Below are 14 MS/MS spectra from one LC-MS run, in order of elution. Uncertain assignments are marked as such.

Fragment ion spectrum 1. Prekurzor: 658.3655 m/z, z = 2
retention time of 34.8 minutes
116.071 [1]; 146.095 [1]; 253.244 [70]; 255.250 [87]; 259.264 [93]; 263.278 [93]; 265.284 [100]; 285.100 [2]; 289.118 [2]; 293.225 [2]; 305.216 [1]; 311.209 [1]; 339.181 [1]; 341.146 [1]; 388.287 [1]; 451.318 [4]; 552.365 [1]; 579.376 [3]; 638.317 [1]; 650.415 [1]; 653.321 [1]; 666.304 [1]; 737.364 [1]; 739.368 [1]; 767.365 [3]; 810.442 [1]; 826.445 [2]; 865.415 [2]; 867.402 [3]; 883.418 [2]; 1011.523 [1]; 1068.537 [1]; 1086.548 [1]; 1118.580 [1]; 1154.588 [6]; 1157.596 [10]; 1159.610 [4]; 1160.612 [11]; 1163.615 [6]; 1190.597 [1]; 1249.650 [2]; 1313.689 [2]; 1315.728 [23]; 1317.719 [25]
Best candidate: [TMTpro]-GSGC[Carbamidomethyl]AQK[TMTpro]
ID confidence: 0.70
Peak identities: 1315.728 = p, 451.318 = y1, 579.376 = y2, 865.415 = b6, 810.442 = y4, 737.364 = b5, 305.216 = cleaved tag, 650.415 = y3

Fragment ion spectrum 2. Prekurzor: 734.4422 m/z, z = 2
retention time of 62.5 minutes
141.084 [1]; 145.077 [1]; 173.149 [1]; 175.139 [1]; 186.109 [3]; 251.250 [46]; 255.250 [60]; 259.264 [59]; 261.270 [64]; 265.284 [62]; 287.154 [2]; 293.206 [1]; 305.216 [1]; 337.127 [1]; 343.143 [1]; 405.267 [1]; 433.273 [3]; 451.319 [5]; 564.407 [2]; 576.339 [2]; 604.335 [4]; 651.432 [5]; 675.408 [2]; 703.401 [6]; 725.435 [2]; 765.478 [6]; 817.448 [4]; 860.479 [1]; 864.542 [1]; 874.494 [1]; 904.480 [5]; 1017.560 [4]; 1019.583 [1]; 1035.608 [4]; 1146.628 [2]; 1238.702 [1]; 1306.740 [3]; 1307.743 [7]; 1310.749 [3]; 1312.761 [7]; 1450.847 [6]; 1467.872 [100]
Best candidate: [TMTpro]-QGNVNSIK[TMTpro]
ID confidence: 0.90
Stretches of unproven order: G2-N3
Peak identities: 1467.872 = p, 765.478 = y4, 703.401 = b4, 904.480 = b6, 651.432 = y3, 451.319 = y1, 604.335 = b3, 817.448 = b5, 1035.608 = y7, 1017.560 = b7, 433.273 = b1, 675.408 = a4, 725.435 = p-H2O(2+), 564.407 = y2, 576.339 = a3, 864.542 = y5, 305.216 = cleaved tag

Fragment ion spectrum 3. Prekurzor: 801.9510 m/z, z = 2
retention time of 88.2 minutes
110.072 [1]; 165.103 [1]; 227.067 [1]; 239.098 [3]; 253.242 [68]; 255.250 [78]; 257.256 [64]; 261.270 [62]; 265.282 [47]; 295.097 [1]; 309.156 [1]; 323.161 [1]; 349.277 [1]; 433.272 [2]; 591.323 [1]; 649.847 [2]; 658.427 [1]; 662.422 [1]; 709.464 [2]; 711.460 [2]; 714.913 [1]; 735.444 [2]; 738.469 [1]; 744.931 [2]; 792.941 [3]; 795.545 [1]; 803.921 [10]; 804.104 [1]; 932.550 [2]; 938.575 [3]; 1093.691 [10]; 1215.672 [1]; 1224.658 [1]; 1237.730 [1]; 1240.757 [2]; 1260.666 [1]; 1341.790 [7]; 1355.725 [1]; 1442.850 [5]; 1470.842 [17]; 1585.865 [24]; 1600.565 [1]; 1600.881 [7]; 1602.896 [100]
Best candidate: [TMTpro]-QK[TMTpro]LDFTEN
ID confidence: 0.70
Peak identities: 1602.896 = p, 1470.842 = b7, 1093.691 = b4, 1341.790 = b6, 1442.850 = a7, 792.941 = p-H2O(2+), 1240.757 = b5, 433.272 = b1

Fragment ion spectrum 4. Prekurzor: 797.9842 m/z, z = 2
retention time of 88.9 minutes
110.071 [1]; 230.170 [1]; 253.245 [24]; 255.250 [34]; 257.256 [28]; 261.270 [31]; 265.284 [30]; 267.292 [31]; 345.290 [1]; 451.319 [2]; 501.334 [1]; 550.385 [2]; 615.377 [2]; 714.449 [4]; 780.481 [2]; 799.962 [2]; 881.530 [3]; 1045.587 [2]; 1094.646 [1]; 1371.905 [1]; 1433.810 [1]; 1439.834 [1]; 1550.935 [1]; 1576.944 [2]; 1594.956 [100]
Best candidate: [TMTpro]-PVNVTTEVK[TMTpro]
ID confidence: 0.90
Stretches of unproven order: P1-V2, T6-E7
Peak identities: 714.449 = b4, 881.530 = y5, 615.377 = b3, 451.319 = y1, 780.481 = y4, 1045.587 = b7, 550.385 = y2, 501.334 = b2, 1094.646 = y7

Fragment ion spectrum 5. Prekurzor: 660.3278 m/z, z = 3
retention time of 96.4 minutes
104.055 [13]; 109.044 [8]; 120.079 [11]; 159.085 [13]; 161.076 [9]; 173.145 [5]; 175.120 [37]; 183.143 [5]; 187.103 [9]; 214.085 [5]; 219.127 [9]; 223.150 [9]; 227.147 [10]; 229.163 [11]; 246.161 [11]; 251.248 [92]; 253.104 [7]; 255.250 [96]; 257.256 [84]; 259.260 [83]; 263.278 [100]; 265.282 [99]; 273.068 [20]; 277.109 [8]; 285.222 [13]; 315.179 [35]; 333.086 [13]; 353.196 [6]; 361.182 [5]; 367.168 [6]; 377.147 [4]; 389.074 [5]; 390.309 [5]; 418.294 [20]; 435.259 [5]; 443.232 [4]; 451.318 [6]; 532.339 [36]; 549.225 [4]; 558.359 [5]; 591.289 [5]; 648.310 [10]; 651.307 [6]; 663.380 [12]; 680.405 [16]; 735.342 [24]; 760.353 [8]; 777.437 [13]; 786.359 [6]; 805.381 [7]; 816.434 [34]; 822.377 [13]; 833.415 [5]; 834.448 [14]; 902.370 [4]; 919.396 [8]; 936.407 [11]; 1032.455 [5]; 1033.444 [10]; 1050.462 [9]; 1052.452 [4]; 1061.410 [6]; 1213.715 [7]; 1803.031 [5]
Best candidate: no confident match

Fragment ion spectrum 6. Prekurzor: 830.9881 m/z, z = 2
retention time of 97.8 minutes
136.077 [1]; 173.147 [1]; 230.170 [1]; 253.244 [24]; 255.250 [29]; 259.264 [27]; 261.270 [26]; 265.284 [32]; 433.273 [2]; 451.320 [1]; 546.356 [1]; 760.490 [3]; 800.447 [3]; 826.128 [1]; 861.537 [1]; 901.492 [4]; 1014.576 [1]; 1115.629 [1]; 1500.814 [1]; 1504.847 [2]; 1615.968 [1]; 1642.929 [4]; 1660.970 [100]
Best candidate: [TMTpro]-QITITGYEK[TMTpro]
ID confidence: 0.90
Stretches of unproven order: G6-E8
Peak identities: 1660.970 = p, 901.492 = y5, 760.490 = b4, 800.447 = y4, 433.273 = b1, 136.077 = immonium Y, 546.356 = b2, 861.537 = b5, 1014.576 = y6, 1115.629 = y7, 451.320 = y1

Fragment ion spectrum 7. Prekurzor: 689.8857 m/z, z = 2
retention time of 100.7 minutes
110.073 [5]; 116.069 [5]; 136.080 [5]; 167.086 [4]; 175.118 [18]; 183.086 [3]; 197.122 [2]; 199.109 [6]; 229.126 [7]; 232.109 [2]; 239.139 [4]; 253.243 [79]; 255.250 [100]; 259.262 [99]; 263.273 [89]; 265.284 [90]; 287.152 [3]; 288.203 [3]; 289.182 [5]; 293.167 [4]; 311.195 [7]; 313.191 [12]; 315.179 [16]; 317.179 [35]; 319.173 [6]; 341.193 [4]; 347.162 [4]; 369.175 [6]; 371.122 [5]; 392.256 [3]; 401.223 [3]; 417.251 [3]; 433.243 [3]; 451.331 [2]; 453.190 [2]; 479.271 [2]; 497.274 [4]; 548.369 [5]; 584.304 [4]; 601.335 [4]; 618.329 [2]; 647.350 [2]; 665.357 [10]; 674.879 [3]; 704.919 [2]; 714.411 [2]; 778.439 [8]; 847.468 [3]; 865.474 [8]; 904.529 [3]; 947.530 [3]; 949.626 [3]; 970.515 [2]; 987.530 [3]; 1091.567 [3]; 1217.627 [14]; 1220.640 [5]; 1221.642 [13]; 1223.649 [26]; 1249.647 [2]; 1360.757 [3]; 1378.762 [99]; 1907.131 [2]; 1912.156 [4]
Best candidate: [TMTpro]-SSWISPELR
ID confidence: 0.90
Stretches of unproven order: none
Peak identities: 1378.762 = p, 175.118 = y1, 665.357 = b3, 865.474 = b5, 778.439 = b4, 497.274 = y4-NH3, 601.335 = y5, 584.304 = y5-NH3, 987.530 = y8, 1091.567 = b7, 288.203 = y2, 847.468 = b5-H2O, 417.251 = y3, 970.515 = y8-NH3, 714.411 = y6, 479.271 = b2, 647.350 = b3-H2O

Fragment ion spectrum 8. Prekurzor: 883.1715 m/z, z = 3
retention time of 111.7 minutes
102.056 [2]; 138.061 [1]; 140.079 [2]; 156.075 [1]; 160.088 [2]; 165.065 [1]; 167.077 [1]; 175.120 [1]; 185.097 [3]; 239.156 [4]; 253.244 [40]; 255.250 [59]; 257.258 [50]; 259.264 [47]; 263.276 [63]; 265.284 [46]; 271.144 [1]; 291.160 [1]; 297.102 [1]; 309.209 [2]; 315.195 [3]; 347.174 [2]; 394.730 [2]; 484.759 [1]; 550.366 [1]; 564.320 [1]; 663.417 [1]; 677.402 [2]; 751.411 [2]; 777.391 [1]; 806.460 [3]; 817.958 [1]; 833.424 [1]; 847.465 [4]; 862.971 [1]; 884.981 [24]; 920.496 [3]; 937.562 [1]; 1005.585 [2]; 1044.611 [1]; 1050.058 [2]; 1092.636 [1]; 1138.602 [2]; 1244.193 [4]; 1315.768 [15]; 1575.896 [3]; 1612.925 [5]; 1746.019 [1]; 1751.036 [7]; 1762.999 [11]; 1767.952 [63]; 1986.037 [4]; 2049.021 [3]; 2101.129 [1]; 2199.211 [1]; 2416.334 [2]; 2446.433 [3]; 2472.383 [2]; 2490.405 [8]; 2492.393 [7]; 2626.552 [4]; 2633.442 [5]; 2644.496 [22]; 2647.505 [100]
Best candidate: [TMTpro]-TLASENIPSLPPGGELASK[TMTpro]R picked at isotope +2
ID confidence: 0.25
Alternative assignments: [TMTpro]-TLASEN[Deamidated]IPSLPPGGELASK[TMTpro]R picked at isotope +1 - 0.15
Peak identities (top candidate): 1767.952 = b15, 1315.768 = y10, 1612.925 = y13, 920.496 = b6, 806.460 = b5, 102.056 = immonium E, 677.402 = b4, 175.120 = y1

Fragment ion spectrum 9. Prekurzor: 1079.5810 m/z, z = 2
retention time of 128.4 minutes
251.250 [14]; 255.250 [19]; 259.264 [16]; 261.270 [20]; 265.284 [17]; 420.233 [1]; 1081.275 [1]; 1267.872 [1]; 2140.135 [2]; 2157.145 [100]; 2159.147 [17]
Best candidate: [TMTpro]-DIAALVVDNGSGMC[Carbamidomethyl]K[TMTpro]
ID confidence: 0.55
Peak identities: 420.233 = b1

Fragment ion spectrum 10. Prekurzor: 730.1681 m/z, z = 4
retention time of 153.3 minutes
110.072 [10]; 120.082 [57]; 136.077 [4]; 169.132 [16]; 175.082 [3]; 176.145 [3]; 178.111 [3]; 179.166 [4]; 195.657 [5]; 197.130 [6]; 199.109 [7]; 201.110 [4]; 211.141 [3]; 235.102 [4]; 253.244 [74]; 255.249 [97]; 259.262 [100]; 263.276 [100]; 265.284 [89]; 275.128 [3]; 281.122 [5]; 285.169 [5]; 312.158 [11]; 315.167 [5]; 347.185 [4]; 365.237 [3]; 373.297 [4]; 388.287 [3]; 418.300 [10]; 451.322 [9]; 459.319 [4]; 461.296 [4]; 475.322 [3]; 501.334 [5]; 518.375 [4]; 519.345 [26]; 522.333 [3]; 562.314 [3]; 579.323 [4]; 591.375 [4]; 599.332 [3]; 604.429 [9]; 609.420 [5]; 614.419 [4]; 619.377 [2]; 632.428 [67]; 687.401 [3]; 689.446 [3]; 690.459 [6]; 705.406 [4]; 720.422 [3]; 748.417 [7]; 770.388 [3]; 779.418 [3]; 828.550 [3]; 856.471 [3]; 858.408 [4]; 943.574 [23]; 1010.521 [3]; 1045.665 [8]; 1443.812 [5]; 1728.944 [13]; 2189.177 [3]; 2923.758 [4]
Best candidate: [TMTpro]-ITLPVDFVT[Dehydrated]ADK[TMTpro]FDENAK[TMTpro]
ID confidence: 0.20
Alternative assignments: [TMTpro]-ITLPVDFVTAD[Dehydrated]K[TMTpro]FDENAK[TMTpro] - 0.10; [TMTpro]-ITLPVDFVTADK[TMTpro]FD[Dehydrated]ENAK[TMTpro] - 0.05
Peak identities (top candidate): 632.428 = b3, 120.082 = immonium F, 519.345 = b2, 943.574 = b6, 1728.944 = y10, 312.158 = int PVD, 418.300 = b1, 604.429 = a3, 451.322 = y1, 748.417 = y4-NH3, 501.334 = b2-H2O, 614.419 = b3-H2O, 2189.177 = y14, 856.471 = y10-NH3(2+), 828.550 = b5, 779.418 = y8-NH3(2+), 1010.521 = y6-NH3, 619.377 = y3-NH3

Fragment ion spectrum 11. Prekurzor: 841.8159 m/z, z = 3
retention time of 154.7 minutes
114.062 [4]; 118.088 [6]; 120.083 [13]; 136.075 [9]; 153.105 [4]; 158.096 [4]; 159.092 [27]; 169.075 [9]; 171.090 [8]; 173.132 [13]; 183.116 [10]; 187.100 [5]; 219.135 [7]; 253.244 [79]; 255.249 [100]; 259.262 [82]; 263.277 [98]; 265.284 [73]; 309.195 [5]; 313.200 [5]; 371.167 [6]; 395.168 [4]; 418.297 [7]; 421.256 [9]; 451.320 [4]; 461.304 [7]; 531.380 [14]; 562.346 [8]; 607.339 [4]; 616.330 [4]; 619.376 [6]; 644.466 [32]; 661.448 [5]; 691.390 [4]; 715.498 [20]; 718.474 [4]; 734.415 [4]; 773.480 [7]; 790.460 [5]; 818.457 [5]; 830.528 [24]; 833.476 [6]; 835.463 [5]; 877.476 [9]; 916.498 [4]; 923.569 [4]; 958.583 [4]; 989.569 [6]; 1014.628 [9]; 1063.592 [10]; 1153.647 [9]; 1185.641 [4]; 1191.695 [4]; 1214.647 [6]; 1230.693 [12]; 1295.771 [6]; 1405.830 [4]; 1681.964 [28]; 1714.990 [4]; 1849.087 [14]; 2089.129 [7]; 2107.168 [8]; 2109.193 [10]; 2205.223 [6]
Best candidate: [TMTpro]-ILLADQGQSWK[TMTpro]EEVVTV
ID confidence: 0.99
Stretches of unproven order: G7-S9, W10-K11
Peak identities: 644.466 = b3, 159.092 = immonium W, 830.528 = b5, 715.498 = b4, 531.380 = b2, 1849.087 = b11, 1230.693 = b9, 877.476 = int WK[TMTpro]EE, 2107.168 = b13, 2089.129 = b13-H2O, 418.297 = b1, 219.135 = y2, 118.088 = y1, 989.569 = b12(2+), 790.460 = int K[TMTpro]EEV, 835.463 = int SWK[TMTpro]E, 958.583 = b6, 691.390 = int K[TMTpro]EE

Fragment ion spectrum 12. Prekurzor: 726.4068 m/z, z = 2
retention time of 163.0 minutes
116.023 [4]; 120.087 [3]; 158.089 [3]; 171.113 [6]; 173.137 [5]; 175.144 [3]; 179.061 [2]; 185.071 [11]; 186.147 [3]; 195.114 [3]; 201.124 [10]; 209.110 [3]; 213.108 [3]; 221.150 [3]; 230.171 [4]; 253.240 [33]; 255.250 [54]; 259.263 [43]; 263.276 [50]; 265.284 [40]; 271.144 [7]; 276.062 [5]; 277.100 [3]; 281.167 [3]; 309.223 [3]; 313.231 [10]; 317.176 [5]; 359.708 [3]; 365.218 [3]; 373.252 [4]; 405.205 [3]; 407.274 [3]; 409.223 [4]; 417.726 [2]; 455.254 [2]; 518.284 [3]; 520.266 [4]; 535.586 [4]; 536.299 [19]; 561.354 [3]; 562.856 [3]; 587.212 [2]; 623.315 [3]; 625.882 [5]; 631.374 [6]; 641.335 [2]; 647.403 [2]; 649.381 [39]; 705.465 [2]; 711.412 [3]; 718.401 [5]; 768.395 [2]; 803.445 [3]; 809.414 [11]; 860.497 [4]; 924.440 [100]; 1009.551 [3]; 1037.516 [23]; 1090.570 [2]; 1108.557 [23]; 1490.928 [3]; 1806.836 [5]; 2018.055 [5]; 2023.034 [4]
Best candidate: [TMTpro]-GSSLC[Carbamidomethyl]DIAILV
ID confidence: 0.99
Stretches of unproven order: I9-V11
Peak identities: 924.440 = b6, 649.381 = b4, 1037.516 = b7, 1108.557 = b8, 536.299 = b3, 809.414 = b5, 631.374 = b4-H2O, 518.284 = b3-H2O, 1090.570 = y10

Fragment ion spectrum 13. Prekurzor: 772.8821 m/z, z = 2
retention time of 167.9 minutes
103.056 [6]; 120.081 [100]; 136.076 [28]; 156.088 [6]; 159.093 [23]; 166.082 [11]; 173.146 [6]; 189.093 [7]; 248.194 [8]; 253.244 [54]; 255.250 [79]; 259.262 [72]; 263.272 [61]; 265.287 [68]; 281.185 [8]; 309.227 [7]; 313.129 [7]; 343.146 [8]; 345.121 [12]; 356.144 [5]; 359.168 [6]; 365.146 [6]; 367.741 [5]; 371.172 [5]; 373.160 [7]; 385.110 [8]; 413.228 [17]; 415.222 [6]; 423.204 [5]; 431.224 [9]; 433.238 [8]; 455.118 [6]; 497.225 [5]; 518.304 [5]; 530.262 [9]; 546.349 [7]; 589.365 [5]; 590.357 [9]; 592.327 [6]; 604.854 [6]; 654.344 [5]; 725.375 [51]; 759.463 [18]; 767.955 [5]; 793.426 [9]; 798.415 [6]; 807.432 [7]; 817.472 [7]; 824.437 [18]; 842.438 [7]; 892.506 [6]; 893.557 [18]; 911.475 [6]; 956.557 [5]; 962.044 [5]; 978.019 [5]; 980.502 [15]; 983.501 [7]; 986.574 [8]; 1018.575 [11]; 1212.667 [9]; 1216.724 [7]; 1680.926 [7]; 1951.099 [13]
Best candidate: [TMTpro]-AAYDVSSFSFF
ID confidence: 0.45
Peak identities: 120.081 = immonium F, 725.375 = b4, 136.076 = immonium Y, 824.437 = b5, 980.502 = b7-H2O, 911.475 = b6

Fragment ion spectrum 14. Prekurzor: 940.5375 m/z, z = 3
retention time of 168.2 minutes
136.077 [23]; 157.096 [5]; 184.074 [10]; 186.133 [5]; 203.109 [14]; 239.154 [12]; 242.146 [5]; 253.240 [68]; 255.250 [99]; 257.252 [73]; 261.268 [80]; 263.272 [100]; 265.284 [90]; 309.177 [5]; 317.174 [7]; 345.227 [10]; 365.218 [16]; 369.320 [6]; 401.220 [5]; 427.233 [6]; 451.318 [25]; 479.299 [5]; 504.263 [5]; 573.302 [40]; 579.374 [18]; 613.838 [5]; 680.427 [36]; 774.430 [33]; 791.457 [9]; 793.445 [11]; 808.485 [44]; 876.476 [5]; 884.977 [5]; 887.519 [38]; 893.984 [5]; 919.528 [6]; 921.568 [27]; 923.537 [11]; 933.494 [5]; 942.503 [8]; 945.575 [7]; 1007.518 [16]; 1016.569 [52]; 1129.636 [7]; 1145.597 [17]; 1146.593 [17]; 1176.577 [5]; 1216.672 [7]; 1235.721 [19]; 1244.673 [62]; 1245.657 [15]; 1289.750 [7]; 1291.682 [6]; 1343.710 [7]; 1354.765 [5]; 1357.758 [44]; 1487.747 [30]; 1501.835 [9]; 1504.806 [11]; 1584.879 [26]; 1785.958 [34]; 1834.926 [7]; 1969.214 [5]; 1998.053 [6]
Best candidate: [TMTpro]-PTAAELEEVLQVNSLIQTQK[TMTpro]
ID confidence: 0.99
Stretches of unproven order: P1-E5, Q11-V12, N13-S14
Peak identities: 1244.673 = b9, 1016.569 = b7, 808.485 = y4, 1357.758 = b10, 887.519 = b6, 680.427 = y3, 1785.958 = b14, 774.430 = b5, 921.568 = y5, 1584.879 = b12, 451.318 = y1, 1235.721 = y8, 579.374 = y2, 1146.593 = b8 M+1, 1145.597 = b8, 791.457 = y4-NH3, 1216.672 = a9

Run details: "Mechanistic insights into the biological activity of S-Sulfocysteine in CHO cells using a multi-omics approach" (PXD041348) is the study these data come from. Origin (species): Cricetulus griseus. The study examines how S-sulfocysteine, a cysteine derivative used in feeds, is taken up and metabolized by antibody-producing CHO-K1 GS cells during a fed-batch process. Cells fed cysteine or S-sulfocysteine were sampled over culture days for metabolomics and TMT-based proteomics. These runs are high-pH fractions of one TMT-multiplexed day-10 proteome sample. Sample conditions: run type: fraction series; strain: CHO-K1 GS; material: cells; extract: tryptic peptides, high pH reversed-phase fraction; fraction: fraction 3. Peptides were generated by digestion with trypsin. Measurements were performed with timsTOF Pro as the instrument.